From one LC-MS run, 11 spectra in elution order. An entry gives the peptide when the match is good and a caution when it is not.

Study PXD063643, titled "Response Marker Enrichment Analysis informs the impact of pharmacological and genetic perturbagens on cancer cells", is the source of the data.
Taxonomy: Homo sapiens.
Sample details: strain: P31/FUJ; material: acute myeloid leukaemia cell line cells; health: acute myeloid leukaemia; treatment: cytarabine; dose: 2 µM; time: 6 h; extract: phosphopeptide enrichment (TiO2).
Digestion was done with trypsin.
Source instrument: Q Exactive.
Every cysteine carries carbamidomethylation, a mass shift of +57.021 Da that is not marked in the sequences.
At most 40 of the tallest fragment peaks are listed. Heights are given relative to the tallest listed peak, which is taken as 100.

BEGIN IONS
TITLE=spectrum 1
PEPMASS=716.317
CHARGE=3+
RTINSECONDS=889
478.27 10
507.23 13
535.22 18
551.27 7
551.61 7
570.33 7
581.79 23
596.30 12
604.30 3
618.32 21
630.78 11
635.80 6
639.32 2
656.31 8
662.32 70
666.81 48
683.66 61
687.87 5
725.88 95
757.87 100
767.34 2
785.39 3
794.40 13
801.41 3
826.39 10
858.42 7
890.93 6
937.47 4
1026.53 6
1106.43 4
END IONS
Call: S(ph)EAGAHPEGM(ox)EGATRPGLQR, about even, 60%
Peak annotations:
478.27 → y9++
535.22 → b6-H3PO4
570.33 → y5
683.66 → precursor-H3PO4+++
725.88 → y14-CH4SO++
757.87 → y14++
794.40 → y15-CH4SO++
826.39 → y15++

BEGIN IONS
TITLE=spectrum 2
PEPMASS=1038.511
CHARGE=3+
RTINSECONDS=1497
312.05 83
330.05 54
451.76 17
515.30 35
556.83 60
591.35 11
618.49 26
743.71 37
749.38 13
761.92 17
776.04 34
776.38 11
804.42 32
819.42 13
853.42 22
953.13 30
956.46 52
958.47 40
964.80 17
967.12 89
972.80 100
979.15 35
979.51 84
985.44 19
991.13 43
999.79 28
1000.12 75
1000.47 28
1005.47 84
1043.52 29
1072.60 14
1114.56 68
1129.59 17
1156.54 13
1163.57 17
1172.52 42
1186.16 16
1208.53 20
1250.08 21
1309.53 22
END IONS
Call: STAQQELDGKPAS(ph)PTPVIVASHTANKEEK, about even, 60%; STAQQELDGKPASPT(ph)PVIVASHTANKEEK, less likely, 25%
Taxon: Homo sapiens
Peak annotations for the leading candidate:
761.92 → y14++
819.42 → y7
956.46 → y8
979.51 → y19-H3PO4++
1043.52 → y9
1114.56 → y10
1129.59 → y22-H3PO4++
1186.16 → y23-H3PO4++

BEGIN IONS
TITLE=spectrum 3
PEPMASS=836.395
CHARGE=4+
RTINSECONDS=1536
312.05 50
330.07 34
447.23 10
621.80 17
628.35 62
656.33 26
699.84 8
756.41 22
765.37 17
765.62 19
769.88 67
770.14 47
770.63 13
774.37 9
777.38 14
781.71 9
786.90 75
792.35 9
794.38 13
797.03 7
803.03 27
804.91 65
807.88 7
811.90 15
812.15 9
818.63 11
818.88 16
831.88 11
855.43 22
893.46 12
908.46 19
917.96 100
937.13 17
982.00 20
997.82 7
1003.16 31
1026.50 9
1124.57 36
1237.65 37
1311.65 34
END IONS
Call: APS(ph)PTSSAGEEGTKKPEPLSPASYHQPEGVAR, about even, 50%; APSPTSS(ph)AGEEGTKKPEPLSPASYHQPEGVAR, less likely, 15%; APSPTS(ph)SAGEEGTKKPEPLSPASYHQPEGVAR, less likely, 15%; APSPT(ph)SSAGEEGTKKPEPLSPASYHQPEGVAR, less likely, 10%
Taxon: Homo sapiens
Peak annotations for the leading candidate:
447.23 → y8++
628.35 → y6
656.33 → y12++
699.84 → y13++
756.41 → y7
804.91 → y15++
811.90 → precursor-H3PO4++++
812.15 → precursor-H3PO4++++ isotope
831.88 → precursor-H2O++++
855.43 → y24+++
893.46 → y8
917.96 → y17++
937.13 → y27+++
982.00 → y18++
1003.16 → y29+++
1311.65 → y12

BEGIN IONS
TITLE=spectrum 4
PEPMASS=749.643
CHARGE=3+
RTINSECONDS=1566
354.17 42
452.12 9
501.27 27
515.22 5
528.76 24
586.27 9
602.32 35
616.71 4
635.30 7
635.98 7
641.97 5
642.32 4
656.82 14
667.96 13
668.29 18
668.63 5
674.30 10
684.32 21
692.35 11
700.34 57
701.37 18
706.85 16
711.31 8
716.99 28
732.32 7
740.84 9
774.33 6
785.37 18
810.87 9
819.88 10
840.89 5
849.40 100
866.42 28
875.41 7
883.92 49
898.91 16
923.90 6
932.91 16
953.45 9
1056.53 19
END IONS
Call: FHS(ph)PSTTWS(ph)PNKDTPQEK, more likely than not, 75%; FHS(ph)PSTT(ph)WSPNKDTPQEK, less likely, 10%
Taxon: Homo sapiens
Peak annotations for the leading candidate:
452.12 → b3
501.27 → y4
528.76 → y9++
602.32 → y5
706.85 → y12-H3PO4++
716.99 → precursor-H3PO4+++
774.33 → b13-H3PO4++
849.40 → y15-H3PO4++
932.91 → y16-H3PO4++
1056.53 → y9

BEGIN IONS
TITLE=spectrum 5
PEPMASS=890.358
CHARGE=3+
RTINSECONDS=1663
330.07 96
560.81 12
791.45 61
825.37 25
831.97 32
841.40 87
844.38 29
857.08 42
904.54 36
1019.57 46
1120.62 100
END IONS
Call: DSHS(ph)S(ph)EEDEASSQTDLSQTISKK, less likely, 10%; DSHS(ph)SEEDEAS(ph)SQTDLSQTISKK, less likely, 5%; DS(ph)HSS(ph)EEDEASSQTDLSQTISKK, less likely, 5%; DS(ph)HS(ph)SEEDEASSQTDLSQTISKK, less likely, 5%
Peak annotations for the leading candidate:
560.81 → y10++
904.54 → y8
1019.57 → y9
1120.62 → y10

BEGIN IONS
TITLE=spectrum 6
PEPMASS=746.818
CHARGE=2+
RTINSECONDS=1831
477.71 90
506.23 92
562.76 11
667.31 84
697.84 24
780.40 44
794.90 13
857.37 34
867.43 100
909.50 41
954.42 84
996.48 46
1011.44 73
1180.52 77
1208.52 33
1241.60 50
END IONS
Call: TLS(ph)DESIYNSQR, highly likely, 85%; T(ph)LSDESIYNSQR, less likely, 5%
Mods: phosphorylation on S3 | Molecular formula: C58H94N17O27P | Taxon: Homo sapiens
Peak annotations for the leading candidate:
667.31 → y5
697.84 → precursor-H3PO4++
780.40 → y6
867.43 → y7
996.48 → y8
1180.52 → y10-H3PO4

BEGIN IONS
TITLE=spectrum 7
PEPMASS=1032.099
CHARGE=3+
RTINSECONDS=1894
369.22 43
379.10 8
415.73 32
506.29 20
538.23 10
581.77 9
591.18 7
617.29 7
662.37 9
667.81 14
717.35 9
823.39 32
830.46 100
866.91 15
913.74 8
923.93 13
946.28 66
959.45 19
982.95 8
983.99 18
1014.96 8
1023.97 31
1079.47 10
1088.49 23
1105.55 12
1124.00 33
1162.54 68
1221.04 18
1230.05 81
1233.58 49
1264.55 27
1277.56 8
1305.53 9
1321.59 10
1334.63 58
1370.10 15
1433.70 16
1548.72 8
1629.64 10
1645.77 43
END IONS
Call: AGEPNS(ph)PDAEEANSPDVTAGCDPAGVHPPR, almost certain, 99%
Mods: phosphorylation on S6 | Molecular formula: C123H189N38O52PS | Taxon: Homo sapiens
Peak annotations:
369.22 → y3
379.10 → internal PNS(ph)
415.73 → y8++
506.29 → y4
538.23 → b6-H3PO4
581.77 → y11++
591.18 → internal PNS(ph)PD
617.29 → y12++
662.37 → y6
667.81 → y13++
717.35 → y14++
823.39 → y16++
830.46 → y8
866.91 → y17++
923.93 → y18++
959.45 → y19++
1014.96 → y20-H2O++
1023.97 → y20++
1088.49 → y21++
1124.00 → y22++
1162.54 → y11
1221.04 → y24-H2O++
1230.05 → y24++
1233.58 → y12
1264.55 → y25-H3PO4++
1321.59 → y26-H3PO4++
1334.63 → y13
1370.10 → y27-H3PO4++
1433.70 → y14
1548.72 → y15
1645.77 → y16

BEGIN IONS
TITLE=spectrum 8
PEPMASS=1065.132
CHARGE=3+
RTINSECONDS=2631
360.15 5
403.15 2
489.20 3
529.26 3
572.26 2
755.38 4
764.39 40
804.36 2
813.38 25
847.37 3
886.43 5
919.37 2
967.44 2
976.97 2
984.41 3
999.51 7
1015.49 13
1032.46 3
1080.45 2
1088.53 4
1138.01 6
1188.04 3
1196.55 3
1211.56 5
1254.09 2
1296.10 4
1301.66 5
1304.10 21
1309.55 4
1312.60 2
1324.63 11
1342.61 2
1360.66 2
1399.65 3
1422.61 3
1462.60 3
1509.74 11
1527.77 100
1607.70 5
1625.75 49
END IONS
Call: MDIETNDTFSDEAVPESSKIS(ph)QENEIGK, highly likely, 90%
Mods: phosphorylation on S21 | Molecular formula: C129H206N33O57PS | Taxon: Homo sapiens
Peak annotations:
489.20 → b4
529.26 → internal PESSK
764.39 → y14-H3PO4++
813.38 → y14++
886.43 → y8-H3PO4
984.41 → y8
999.51 → y9-H3PO4
1088.53 → y20-H3PO4++
1188.04 → y21++
1301.66 → y12-H3PO4
1304.10 → y24-H3PO4++
1399.65 → y12
1527.77 → y14-H3PO4
1625.75 → y14

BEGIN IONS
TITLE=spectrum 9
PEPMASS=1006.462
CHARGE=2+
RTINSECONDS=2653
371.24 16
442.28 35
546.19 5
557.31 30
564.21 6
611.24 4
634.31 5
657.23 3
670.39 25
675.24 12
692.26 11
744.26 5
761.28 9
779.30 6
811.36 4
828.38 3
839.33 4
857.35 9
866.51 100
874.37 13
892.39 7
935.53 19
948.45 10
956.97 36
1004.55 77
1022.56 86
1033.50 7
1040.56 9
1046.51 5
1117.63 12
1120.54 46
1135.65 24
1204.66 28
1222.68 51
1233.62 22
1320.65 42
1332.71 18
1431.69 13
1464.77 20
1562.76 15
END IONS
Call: AGM(ox)SSNQSISS(ph)PVLDAVPR, almost certain, 99%
Mods: oxidation on M3 and phosphorylation on S11 | Molecular formula: C79H135N24O33PS | Taxon: Homo sapiens
Peak annotations:
371.24 → y3
442.28 → y4
557.31 → y5
564.21 → b6
670.39 → y6
675.24 → b7-NH3
692.26 → b7
779.30 → b8
828.38 → b9-CH4SO
866.51 → y8
874.37 → b9-H2O
892.39 → b9
935.53 → y9-H3PO4
1022.56 → y10-H3PO4
1033.50 → y9
1120.54 → y10
1135.65 → y11-H3PO4
1222.68 → y12-H3PO4
1233.62 → y11
1320.65 → y12
1431.69 → y13-NH3
1464.77 → y14-H3PO4
1562.76 → y14

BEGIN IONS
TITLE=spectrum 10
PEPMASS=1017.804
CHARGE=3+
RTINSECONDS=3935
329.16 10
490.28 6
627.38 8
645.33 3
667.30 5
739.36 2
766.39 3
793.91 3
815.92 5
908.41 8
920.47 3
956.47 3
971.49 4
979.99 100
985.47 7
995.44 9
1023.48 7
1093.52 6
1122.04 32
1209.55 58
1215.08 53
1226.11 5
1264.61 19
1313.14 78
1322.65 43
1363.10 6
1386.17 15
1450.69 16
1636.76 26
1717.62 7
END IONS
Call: SPGSPVGEGTGS(ph)PPKWQIGEQEFEALMR, more likely than not, 70%; SPGSPVGEGT(ph)GSPPKWQIGEQEFEALMR, less likely, 20%
Taxon: Homo sapiens
Peak annotations for the leading candidate:
490.28 → y4
766.39 → y6
908.41 → b11-H2O
971.49 → y16-NH3++
979.99 → y16++
995.44 → b12-H3PO4
1023.48 → y8
1093.52 → y19-H3PO4++
1122.04 → y20-H3PO4++
1209.55 → y10
1215.08 → y22-H3PO4++
1264.61 → y23-H3PO4++
1313.14 → y24-H3PO4++
1322.65 → y11
1450.69 → y12
1636.76 → y13

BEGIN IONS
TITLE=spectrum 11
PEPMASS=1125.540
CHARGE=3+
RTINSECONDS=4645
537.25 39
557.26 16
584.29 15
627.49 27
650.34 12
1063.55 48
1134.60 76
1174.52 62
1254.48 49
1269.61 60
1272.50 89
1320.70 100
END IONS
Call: ERSMS(ph)ETGTAAAPGVSSELLSVAAQTLLSSDTK, less likely, 20%; ERS(ph)MSETGTAAAPGVSSELLSVAAQTLLSSDTK, less likely, 20%; ERSMSETGT(ph)AAAPGVSSELLSVAAQTLLSSDTK, less likely, 10%; ERSMSET(ph)GTAAAPGVSSELLSVAAQTLLSSDTK, less likely, 10%
Peak annotations for the leading candidate:
537.25 → y5
557.26 → internal PGVSSE
650.34 → y6
1063.55 → y10
1134.60 → y11
1174.52 → b12-H3PO4
1254.48 → b12-H2O
1272.50 → b12
1320.70 → y13